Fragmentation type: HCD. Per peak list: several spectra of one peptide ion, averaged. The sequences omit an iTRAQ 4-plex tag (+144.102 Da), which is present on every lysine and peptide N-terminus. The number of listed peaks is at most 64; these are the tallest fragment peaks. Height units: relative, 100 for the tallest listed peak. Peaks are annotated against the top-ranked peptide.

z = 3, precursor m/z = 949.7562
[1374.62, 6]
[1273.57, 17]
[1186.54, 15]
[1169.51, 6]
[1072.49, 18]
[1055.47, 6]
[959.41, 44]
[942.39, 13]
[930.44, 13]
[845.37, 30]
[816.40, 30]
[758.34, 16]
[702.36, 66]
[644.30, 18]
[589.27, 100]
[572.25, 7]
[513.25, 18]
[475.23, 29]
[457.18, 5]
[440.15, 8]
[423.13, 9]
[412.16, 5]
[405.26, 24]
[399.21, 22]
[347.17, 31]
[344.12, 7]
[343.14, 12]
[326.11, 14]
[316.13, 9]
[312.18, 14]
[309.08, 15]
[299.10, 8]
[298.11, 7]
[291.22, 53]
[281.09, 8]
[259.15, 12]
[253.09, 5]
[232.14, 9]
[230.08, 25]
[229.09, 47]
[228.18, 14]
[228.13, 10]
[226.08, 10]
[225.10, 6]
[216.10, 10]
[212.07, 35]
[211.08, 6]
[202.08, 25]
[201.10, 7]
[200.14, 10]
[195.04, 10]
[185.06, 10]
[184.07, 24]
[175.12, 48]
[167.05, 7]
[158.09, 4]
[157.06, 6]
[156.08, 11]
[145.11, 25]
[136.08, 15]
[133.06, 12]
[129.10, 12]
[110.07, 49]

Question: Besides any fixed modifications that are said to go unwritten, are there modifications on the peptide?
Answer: No, nothing to report.

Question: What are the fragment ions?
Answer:
  110.07 immonium H
  145.11 cleaved tag
  158.09 y1-NH3
  175.12 y1
  184.07 int. NS-H2O
  200.14 int. NI-CO
  201.10 int. NN-CO
  202.08 int. NS
  216.10 int. NT
  225.10 int. SH
  228.13 int. NI
  229.09 int. NN
  232.14 b1
  298.11 int. NNS-H2O
  312.18 y2
  316.13 int. NNS
  343.14 int. NNN
  347.17 b2
  399.21 y3
  457.18 int. NNNN
  475.23 b3
  513.25 y4
  572.25 b4-NH3
  589.27 b4
  644.30 y5
  702.36 b5
  758.34 y6
  816.40 b6
  845.37 y7
  930.44 b7
  942.39 y8-NH3
  959.41 y8
  1055.47 y9-NH3
  1072.49 y9
  1169.51 y10-NH3
  1186.54 y10
  1273.57 y11
  1374.62 y12

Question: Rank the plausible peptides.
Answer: SDQNINNNNSNNTSNLNSNMNSHR [99%]